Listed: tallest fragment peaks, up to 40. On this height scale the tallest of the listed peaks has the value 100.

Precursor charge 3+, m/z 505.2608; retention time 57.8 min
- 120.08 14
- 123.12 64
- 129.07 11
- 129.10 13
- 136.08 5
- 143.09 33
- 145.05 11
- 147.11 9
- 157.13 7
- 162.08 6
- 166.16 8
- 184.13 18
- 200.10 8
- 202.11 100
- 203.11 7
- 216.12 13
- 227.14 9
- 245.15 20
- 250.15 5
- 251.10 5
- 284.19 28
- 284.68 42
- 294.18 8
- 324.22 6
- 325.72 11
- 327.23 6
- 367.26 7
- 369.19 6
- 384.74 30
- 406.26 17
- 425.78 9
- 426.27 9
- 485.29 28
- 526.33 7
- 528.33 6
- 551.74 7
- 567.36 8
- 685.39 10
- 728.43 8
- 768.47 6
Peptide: AGAISNTGSGTIW[Trp->Kynurenin]FK
ID confidence: 30%
Peak identities: 120.08 is imm(F), 129.07 is b2, 129.10 is y1-H2O, 147.11 is y1, 200.10 is b3, 294.18 is y2

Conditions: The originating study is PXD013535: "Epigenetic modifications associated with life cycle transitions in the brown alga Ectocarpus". The sample analysed here came from Ectocarpus siliculosus. For digestion, trypsin was used. Fragmentation: HCD; instrument: Q Exactive HF-X.